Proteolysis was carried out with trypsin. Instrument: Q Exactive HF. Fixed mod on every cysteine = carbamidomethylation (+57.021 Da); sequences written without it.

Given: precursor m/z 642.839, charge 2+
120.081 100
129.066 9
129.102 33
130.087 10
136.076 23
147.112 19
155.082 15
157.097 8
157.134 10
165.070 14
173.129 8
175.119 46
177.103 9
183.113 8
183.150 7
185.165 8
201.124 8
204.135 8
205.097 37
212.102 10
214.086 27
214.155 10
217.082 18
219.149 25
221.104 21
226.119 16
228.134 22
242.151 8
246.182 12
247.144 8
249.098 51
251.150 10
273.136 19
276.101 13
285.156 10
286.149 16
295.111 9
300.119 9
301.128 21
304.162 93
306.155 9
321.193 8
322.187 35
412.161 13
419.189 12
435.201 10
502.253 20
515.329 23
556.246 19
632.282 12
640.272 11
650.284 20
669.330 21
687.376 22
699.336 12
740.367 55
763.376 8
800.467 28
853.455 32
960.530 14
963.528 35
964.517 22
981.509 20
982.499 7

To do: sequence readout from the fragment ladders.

The neutral mass calculated from the precursor m/z 642.839 and charge 2+ is 1283.663 Da.

The y series is read from the C-terminus and starts from water plus a proton (19.018):
y1 175.119: +156.101 = R
y3 419.189: +244.070 = a gap that may be D + E, or M(+15.99) + P (this step gives no order)
y4 556.246: +137.057 = H
y5 669.330: +113.084 = L/I
y6 740.367: +71.037 = A
y7 853.455: +113.088 = L/I
MH+ - last y ion: 431.22 = an open gap

In the b series, reading runs from the N-terminus and begins at a proton (1.007):
b2 205.097: +204.090 = a gap that may be F + G (this step gives no order)
b3 304.162: +99.065 = V
b? 981.509: +677.347 = an open gap
From the last b ion to the whole peptide (MH+, less water): 285.15 = a gap that may be E + R, or V + W (this step gives no order)

Across the two ladders, b 304.162 to the complement of y 853.455: 128.06 = Q
Across the two ladders, b 981.509 to the complement of y 419.189: 115.02 = D
Across the two ladders, b 981.509 to the complement of y 175.119: 129.05 = E

Combined: <204.090>VQLALHDER. These steps give only the mass of each gap. Mass does not tell L from I, so L stands for either.

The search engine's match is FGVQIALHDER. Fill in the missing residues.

Gap 204.090 -> FG (204.090)
Whole peptide: calculated 1283.662 Da, measured 1283.663.

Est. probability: 0.99
Peak assignments: 175.119: y1 +R, 419.189: y3 +DE, 556.246: y4 +H, 669.330: y5 +L, 740.367: y6 +A, 853.455: y7 +I, 205.097: b2 +FG, 304.162: b3 +V, 981.509: b9, 286.149: y2-H2O, 177.103: a2, 285.156: internal GVQ, 322.187: internal ALH, 120.081: immonium F